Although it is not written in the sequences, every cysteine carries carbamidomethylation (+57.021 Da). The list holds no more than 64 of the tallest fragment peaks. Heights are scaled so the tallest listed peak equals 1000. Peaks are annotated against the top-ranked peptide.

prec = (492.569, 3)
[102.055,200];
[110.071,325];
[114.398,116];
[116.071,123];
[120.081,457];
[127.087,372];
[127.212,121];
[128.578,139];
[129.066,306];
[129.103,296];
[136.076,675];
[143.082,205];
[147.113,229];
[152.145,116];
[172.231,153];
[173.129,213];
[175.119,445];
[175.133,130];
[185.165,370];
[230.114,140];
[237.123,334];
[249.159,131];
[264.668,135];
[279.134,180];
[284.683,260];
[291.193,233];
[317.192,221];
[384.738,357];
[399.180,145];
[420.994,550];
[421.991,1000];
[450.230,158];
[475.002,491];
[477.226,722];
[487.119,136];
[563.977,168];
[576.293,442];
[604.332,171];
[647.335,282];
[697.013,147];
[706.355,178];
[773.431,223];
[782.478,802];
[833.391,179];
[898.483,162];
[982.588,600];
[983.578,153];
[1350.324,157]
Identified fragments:
  129.066 b_2
  175.119 y_1
  317.192 y_3
  477.226 y_4
  576.293 y_5
  647.335 y_6
  833.391 y_8
Proposed peptides:
1. GADATQVDAAVCAAR (secure)
PTMs: only the fixed ones
Formula: C58H98N20O23S
Calculated monoisotopic mass: 1474.6834 Da
Share of listed intensity explained: 19%
Bonds covered: 7 of 14
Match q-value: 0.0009
From protein: N-succinylglutamate 5-semialdehyde dehydrogenase (astD, O50174)
Order not shown by the fragments: G1-A2, D3-V7, D8-A9

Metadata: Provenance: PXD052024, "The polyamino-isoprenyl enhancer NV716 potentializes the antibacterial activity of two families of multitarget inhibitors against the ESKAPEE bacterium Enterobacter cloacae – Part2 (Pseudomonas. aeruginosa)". Sample source (organism): Pseudomonas aeruginosa BWHPSA046. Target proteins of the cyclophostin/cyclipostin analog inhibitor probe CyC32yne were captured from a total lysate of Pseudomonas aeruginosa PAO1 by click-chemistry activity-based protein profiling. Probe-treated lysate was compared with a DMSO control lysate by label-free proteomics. Sample conditions: strain: PAO1; material: total cell lysate; extract: streptavidin enrichment of desthiobiotin-clicked proteins. Digestion enzyme: trypsin. The measurements were made on Q Exactive Plus. These are deconvoluted peaks, so an ion of higher charge, the precursor included, can appear at its 1+ m/z.